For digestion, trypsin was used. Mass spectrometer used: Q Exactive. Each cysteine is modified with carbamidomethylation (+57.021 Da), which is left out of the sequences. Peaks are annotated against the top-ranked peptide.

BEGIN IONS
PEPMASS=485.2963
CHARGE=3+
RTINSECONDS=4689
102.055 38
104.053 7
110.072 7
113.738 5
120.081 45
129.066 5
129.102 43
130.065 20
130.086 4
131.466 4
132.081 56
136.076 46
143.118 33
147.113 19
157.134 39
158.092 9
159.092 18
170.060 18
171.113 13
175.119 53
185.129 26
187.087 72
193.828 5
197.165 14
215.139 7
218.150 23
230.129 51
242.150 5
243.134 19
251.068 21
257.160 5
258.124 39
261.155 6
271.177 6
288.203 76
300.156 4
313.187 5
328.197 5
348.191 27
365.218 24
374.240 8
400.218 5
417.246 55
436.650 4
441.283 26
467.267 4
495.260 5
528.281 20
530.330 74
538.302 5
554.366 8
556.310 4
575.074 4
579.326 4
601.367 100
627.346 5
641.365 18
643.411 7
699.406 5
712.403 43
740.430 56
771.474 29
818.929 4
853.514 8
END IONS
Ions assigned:
175.119	y1
288.203	y2
417.246	y3
530.330	y4
601.367	y5
771.474	y7
257.160	b2
328.197	b3
441.283	b4
554.366	b5
740.430	b7
853.514	b8
158.092	y1-NH3
271.177	y2-NH3
400.218	y3-NH3
120.081	b2-H2O++
242.150	GLA internal
300.156	LEG internal
313.187	QAI internal
102.055	immonium E
Ranked matches:
1) KQAILEGLAIELR (99%)
Mods: none
Elemental formula: C65H116N18O19
Precursor error: +0.5 ppm
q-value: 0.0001